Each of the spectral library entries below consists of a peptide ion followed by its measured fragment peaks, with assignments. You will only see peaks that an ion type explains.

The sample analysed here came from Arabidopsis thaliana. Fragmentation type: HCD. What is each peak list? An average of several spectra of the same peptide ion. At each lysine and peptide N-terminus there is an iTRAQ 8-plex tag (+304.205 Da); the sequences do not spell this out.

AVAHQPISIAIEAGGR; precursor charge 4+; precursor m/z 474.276
102.05 16 immonium E
110.07 55 immonium H
158.09 36 y1-NH3
175.12 35 y1
289.16 29 y3
342.21 28 b4^2
360.20 63 y4
376.25 49 b1
406.24 100 b5^2
489.24 60 y5
545.82 27 b8-H2O^2
546.35 58 b3
602.32 18 y6
683.41 28 b4
811.48 27 b5
Reliability: high

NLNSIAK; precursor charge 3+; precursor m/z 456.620
202.08 7 internal-NS
305.21 9 intact tag
391.26 7 a1
419.25 100 b1
451.31 36 y1
504.34 17 a2
522.35 42 y2
532.33 22 b2
646.38 21 b3
715.39 14 b4-H2O
733.41 11 b4
Reliability: high

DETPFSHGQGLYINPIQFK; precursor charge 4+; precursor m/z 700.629
101.07 6 immonium Q
110.07 35 immonium H
136.08 41 immonium Y
305.21 8 intact tag
420.24 21 b1
451.31 41 y1
549.28 11 b2
550.77 7 b7-H2O^2
559.77 6 b7^2
588.28 15 b8^2
588.78 8 b8^2 13C
598.39 20 y2
650.33 14 b3
652.31 29 b9^2
671.82 7 b10-H2O^2
680.82 100 b10^2
708.43 9 y3-H2O
709.42 12 y3-NH3
726.44 13 y3
737.37 36 b11^2
818.90 14 b12^2
894.45 10 b5
963.47 11 b6-H2O
981.48 14 b6
Reliability: high